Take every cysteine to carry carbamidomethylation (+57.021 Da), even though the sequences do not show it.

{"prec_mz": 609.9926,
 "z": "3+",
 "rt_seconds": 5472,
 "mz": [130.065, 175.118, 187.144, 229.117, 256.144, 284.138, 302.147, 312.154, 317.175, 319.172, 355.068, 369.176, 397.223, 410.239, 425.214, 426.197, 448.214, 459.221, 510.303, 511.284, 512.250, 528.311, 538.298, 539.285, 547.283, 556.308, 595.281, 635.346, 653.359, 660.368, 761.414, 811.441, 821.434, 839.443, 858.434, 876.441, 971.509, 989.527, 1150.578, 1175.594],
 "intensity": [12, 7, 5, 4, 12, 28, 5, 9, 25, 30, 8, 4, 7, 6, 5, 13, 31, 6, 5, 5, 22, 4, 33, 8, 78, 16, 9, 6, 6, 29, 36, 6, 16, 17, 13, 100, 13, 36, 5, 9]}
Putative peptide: QTVGGLPWLDTLVEGSR (almost certain)
Monoisotopic mass: 1826.9527 Da
Precursor error: +1.8 ppm
Explained intensity: 89%
Backbone bonds with an ion: 10 of 16
From protein: CENP-V/GFA domain-containing protein (SMACR_02294, A0A8S8ZJ60)
Residues: 163-179
Species: Sordaria macrospora
Matched peaks: {"y1": 175.118, "y3": 319.172, "y4": 448.214, "y5": 547.283, "y6": 660.368, "y7": 761.414, "y8": 876.441, "y9": 989.527, "y10": 1175.594, "b6": 556.308, "b7": 653.359, "b8": 839.443, "y3-NH3": 302.147, "y8-H2O": 858.434, "y9-H2O": 971.509, "b3-NH3": 312.154, "b4-NH3": 369.176, "b5-H2O": 425.214, "b5-NH3": 426.197, "b6-H2O": 538.298, "b6-NH3": 539.285, "b7-H2O": 635.346, "b8-H2O": 821.434, "b11-H2O": 1150.578, "a6": 528.311, "a8": 811.441, "int(LD)": 229.117, "int(PW-CO)": 256.144, "int(PW)": 284.138, "int(LPW)": 397.223, "int(LPWL)": 510.303, "int(PWLD)": 512.250}

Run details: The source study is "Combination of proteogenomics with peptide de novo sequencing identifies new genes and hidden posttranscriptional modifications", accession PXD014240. Material from Sordaria macrospora was analysed. Sample details: strain: R19027 (wild type); genotype: wild type; genome: PRJNA391581; material: mycelium; time: 7 days; medium: BMM liquid medium; method: trypsin digestion, pH 8. Proteolysis was carried out with trypsin.